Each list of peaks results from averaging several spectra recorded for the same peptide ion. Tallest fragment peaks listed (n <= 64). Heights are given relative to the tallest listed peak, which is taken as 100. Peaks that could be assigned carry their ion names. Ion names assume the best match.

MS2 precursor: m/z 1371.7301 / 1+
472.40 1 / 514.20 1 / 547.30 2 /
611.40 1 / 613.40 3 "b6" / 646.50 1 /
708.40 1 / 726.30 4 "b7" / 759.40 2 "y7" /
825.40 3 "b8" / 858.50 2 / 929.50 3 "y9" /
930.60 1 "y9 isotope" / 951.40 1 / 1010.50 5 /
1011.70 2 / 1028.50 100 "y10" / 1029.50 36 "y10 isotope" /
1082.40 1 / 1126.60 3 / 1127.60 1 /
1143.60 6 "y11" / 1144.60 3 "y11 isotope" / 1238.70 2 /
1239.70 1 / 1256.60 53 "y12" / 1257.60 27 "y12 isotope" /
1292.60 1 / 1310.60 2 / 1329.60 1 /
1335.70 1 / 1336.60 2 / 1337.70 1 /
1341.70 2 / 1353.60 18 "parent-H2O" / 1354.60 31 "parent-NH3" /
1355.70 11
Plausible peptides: {"DLDVAVLVGSMPR": "very high, 99%"}
Modifications: none
Formula: C59H102N16O19S
Backbone bonds with an ion: 7 of 12
Protein: Malate dehydrogenase, cytoplasmic (Mdh1, O88989)
Protein positions: 80-92
Organism: Rattus norvegicus
Residues whose order the peaks leave open: A5-V6, G9-R13

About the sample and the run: Derived from Rattus norvegicus. Fragmentation = CID. Fragment tolerance: 0.5 m/z.